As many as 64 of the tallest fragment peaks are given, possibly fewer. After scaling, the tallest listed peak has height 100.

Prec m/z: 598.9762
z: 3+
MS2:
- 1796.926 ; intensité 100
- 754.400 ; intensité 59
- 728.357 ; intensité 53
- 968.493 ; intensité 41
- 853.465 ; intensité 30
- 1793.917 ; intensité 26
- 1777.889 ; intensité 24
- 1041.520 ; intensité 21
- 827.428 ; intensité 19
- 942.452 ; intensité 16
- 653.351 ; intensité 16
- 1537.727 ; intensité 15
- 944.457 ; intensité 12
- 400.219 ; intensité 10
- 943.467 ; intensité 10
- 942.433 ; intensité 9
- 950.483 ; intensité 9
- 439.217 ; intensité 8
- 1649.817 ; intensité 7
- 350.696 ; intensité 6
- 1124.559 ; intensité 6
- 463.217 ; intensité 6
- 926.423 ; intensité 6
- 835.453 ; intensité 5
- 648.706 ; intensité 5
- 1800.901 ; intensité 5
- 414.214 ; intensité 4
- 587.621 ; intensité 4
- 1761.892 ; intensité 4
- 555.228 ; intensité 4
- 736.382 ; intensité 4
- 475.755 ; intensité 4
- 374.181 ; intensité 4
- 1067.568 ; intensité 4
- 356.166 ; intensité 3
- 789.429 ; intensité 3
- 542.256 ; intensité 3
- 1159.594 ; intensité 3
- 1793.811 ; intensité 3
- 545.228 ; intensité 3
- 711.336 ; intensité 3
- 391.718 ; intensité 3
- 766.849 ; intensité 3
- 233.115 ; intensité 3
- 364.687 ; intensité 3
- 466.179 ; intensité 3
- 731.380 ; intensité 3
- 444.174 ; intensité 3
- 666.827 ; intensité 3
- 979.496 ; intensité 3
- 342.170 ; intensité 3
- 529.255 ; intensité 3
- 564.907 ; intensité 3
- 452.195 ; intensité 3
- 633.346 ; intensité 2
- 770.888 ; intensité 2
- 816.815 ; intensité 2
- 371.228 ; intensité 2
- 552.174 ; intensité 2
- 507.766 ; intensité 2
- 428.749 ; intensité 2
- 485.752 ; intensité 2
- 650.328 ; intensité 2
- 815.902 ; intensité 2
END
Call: KELQDNVDVTK(+86.04)YEK - 90%
Mods: hydroxyisobutyrylation on K11; Molecular formula: C78H127N19O29; Calculated mass: 1793.9047 Da; Intensity explained: 50%; Bond coverage: 7 of 13; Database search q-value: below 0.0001; Protein: Solute carrier organic anion transporter family member 1A1 (Slco1a1, Q9QXZ6); Position in protein: 273-286; Organism: Mus musculus; Neutral mass: 1793.907 Da
Annotation: 754.400 [y5], 728.357 [b6], 968.493 [y7], 853.465 [y6], 1041.520 [b9], 827.428 [b7], 942.452 [b8], 653.351 [y4], 950.483 [y7-H2O], 439.217 [y3], 1124.559 [b10-H2O], 463.217 [b8-NH3++], 835.453 [y6-H2O], 414.214 [b7++], 736.382 [y5-H2O], 1067.568 [y8], 356.166 [b6-NH3++], 711.336 [b6-NH3], 364.687 [b6++], 444.174 [internal DNVD], 371.228 [b3], 815.902 [b13-H2O++]

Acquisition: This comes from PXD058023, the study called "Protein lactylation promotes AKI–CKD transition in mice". The sample was sourced from Mus musculus. Sample conditions: material: kidney. The digesting enzyme was trypsin. These spectra were measured on timsTOF Pro. Charge deconvolution was applied to those fragments whose charge was readable.